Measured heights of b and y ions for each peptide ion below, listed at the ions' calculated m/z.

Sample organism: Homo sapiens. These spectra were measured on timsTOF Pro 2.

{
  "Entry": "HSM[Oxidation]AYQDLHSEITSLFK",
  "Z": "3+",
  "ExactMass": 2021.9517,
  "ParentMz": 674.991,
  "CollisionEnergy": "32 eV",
  "peaks": {"294.181": [0.59, "y2"], "425.163": [0.43, "b7^2+"], "443.171": [0.82, "b4"], "531.285": [0.42, "y9^2+"], "550.235": [0.75, "b9^2+"], "587.827": [0.28, "y10^2+"], "593.751": [0.04, "b10^2+"], "595.345": [0.74, "y5"], "606.234": [0.59, "b5"], "645.340": [0.87, "y11^2+"], "658.272": [0.44, "b11^2+"], "708.429": [0.39, "y6"], "714.814": [1.00, "b12^2+"], "734.293": [0.54, "b6"], "765.338": [0.65, "b13^2+"], "790.901": [0.62, "y13^2+"], "808.854": [0.43, "b14^2+"], "837.472": [0.28, "y7"], "849.320": [0.28, "b7"], "924.504": [0.46, "y8"], "943.454": [0.56, "y16^2+"], "962.404": [0.19, "b8"]}
}

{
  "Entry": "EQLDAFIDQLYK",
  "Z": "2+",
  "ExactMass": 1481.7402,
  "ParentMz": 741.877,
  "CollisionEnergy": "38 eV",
  "peaks": {"258.108": [0.47, "b2"], "310.176": [0.59, "y2"], "371.193": [1.00, "b3"], "486.219": [0.63, "b4"], "551.319": [0.73, "y4"], "666.346": [0.38, "y5"], "704.325": [0.10, "b6"], "779.430": [0.57, "y6"], "926.498": [0.72, "y7"], "997.535": [0.40, "y8"], "1112.562": [0.21, "y9"], "1225.646": [0.53, "y10"]}
}

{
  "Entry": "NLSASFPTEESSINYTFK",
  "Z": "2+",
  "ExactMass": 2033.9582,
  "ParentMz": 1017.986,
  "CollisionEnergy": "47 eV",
  "peaks": {"386.203": [1.00, "b4"], "395.229": [0.40, "y3"], "473.235": [0.90, "b5"], "558.292": [0.72, "y4"], "620.304": [0.54, "b6"], "947.447": [0.70, "b9"], "959.483": [0.08, "y8"], "1088.526": [0.90, "y9"], "1318.616": [0.34, "y11"], "1415.669": [0.53, "y12"], "1649.769": [0.34, "y14"]}
}

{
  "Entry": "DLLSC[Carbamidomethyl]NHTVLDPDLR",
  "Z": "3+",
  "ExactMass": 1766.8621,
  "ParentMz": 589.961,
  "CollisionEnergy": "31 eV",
  "peaks": {"288.203": [0.54, "y2"], "500.283": [0.39, "y4"], "590.309": [1.00, "y10^2+"], "670.325": [0.06, "y11^2+"], "713.841": [0.81, "y12^2+"], "728.394": [0.35, "y6"], "770.383": [0.88, "y13^2+"], "797.383": [0.40, "b14^2+"], "827.462": [0.52, "y7"], "840.367": [0.45, "b7"], "928.510": [0.62, "y8"], "1040.483": [0.50, "b9"], "1065.569": [0.49, "y9"]}
}

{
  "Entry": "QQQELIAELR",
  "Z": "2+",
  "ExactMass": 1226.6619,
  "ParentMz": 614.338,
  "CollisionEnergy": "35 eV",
  "peaks": {"385.183": [0.81, "b3"], "417.246": [0.65, "y3"], "488.283": [0.83, "y4"], "601.367": [0.77, "y5"], "627.310": [0.89, "b5"], "714.451": [0.66, "y6"], "811.431": [0.62, "b7"], "843.493": [1.00, "y7"], "971.552": [0.59, "y8"]}
}